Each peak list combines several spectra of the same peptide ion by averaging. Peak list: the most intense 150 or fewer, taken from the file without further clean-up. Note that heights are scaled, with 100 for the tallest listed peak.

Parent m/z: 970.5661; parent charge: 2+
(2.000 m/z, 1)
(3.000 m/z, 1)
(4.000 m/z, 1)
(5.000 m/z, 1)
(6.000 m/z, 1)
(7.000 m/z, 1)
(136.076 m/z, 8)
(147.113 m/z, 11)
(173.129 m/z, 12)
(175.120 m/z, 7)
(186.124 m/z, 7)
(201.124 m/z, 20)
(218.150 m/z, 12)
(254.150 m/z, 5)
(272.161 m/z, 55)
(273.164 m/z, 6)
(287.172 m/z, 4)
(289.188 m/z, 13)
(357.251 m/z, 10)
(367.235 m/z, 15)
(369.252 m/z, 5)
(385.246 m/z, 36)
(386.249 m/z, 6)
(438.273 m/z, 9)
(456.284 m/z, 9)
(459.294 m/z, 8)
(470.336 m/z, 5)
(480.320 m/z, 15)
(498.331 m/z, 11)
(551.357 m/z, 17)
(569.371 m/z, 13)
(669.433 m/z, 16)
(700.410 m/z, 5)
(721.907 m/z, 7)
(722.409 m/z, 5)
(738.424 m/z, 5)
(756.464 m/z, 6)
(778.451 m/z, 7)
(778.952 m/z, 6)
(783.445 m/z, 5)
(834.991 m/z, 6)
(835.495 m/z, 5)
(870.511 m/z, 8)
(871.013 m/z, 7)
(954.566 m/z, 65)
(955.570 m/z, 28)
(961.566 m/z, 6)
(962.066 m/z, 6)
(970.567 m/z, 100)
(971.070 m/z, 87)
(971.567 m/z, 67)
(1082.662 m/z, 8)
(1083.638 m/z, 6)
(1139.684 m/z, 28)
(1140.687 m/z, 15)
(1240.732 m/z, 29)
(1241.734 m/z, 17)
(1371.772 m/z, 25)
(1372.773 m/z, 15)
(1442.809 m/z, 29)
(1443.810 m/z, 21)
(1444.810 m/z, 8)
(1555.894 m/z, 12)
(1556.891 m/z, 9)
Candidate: SIALLAMTGKPTSPLGLAAK [high, 99%]
Chemical formula: C87H154N22O25S
Share of listed intensity explained: 95%
Bonds covered: 15 of 19
From protein: Arabinose 5-phosphate isomerase GutQ (gutQ, P17115)
Location: 116-135
Species: Escherichia coli
Order not shown by the fragments: S1-I2, P11-T12, P14-L15, G16-L17
Identified fragments:
y1 147.113
a2 173.129
internal-GK 186.124
b2 201.124
y2 218.150
b3-H2O 254.150
b3 272.161
b3 13C 273.164
internal-TGK 287.172
y3 289.188
a4 357.251
b4-H2O 367.235
internal-ALLA 369.252
b4 385.246
b4 13C 386.249
y5 459.294
a5 470.336
b5-H2O 480.320
b5 498.331
b6-H2O 551.357
b6 569.371
y7 669.433
b7 700.410
y15++ 721.907
y15++ 13C 722.409
y8 756.464
y16++ 778.451
y16++ 13C 778.952
b8-H2O 783.445
y17++ 834.991
y17++ 13C 835.495
y18++ 870.511
y18++ 13C 871.013
y10 954.566
y10 13C 955.570
prec-H2O++ 961.566
prec-H2O++ 13C 962.066
prec++ 970.567
prec++ 13C 971.070
prec++ 13C2 971.567
y11 1082.662
y12 1139.684
y12 13C 1140.687
y13 1240.732
y13 13C 1241.734
y14 1371.772
y14 13C 1372.773
y15 1442.809
y15 13C 1443.810
y15 13C2 1444.810
y16 1555.894
y16 13C 1556.891

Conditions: Source species: Escherichia coli. These are HCD spectra.